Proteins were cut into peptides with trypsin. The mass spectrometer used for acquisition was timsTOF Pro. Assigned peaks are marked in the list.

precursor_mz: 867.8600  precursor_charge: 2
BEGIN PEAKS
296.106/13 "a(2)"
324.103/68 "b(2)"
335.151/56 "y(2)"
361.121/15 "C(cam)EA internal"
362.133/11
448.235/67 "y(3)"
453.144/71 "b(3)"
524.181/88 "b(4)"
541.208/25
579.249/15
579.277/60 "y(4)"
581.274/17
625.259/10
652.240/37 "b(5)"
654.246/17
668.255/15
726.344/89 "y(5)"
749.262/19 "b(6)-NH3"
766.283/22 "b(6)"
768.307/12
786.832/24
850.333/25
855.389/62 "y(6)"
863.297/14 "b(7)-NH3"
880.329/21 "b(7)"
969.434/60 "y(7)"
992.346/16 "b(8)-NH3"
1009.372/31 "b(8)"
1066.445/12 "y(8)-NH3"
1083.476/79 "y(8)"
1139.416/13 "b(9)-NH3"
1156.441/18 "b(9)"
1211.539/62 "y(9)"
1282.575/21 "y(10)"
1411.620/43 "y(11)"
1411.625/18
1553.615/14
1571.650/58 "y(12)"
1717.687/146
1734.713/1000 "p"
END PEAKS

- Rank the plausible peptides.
  YC(cam)EAQNNEFMLC(cam)R
Chance of being right: 99%

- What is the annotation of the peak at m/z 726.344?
  m/z 726.344 corresponds to y(5), i.e. the last 5 residues (FMLCR), charge 1+.

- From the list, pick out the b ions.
  b2, b3, b4, b5, b6, b7, b8 and b9.

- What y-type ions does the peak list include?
  y2, y3, y4, y5, y6, y7, y8, y9, y10, y11 and y12.

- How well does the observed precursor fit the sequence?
  The deviation from the calculated m/z of 867.8553 is +5.4 ppm.